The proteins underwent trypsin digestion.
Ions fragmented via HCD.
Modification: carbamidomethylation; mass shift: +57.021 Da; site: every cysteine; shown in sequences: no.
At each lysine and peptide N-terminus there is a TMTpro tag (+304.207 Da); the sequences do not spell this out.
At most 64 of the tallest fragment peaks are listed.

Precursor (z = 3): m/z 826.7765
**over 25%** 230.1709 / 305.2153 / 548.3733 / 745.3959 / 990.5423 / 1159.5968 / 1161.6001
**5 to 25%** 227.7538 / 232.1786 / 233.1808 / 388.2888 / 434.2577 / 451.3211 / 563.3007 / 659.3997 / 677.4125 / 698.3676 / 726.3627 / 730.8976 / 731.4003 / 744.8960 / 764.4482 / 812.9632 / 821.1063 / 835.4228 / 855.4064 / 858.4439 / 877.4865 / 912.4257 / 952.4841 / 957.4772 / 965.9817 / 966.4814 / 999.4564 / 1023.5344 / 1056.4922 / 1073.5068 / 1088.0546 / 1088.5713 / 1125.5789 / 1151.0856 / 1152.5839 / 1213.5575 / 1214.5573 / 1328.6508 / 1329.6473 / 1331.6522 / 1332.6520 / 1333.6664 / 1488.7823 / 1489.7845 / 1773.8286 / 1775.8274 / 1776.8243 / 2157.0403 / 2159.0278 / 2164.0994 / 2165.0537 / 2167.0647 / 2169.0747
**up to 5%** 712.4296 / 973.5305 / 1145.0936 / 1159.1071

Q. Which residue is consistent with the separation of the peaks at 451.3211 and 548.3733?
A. The peaks are 97.0522 apart, matching proline (P) with residue mass 97.0528.

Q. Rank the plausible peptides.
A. EEYEGSGKPESEPK [near certain]

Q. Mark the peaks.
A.
m/z 451.3211: y1
m/z 548.3733: y2
m/z 677.4125: y3
m/z 764.4482: y4
m/z 990.5423: y6
m/z 434.2577: b1
m/z 563.3007: b2
m/z 726.3627: b3
m/z 855.4064: b4
m/z 912.4257: b5
m/z 999.4564: b6
m/z 1488.7823: b8
m/z 744.8960: b8++
m/z 965.9817: b12++
m/z 659.3997: y3-H2O
m/z 698.3676: a3
m/z 821.1063: precursor-NH3+++
m/z 305.2153: whole tag
m/z 745.3959: b8++ 13C
m/z 1489.7845: b8 13C

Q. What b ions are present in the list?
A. b1, b2, b3, b4, b5, b6, b8 and b12.

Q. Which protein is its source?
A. Rho guanine nucleotide exchange factor 40 (ARHGEF40, Q8TER5), residues 433 to 446.

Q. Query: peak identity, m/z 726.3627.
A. Assignment for m/z 726.3627: b3, i.e. the first 3 residues (EEY), charge 1+.

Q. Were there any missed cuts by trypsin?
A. Missed sites: 0.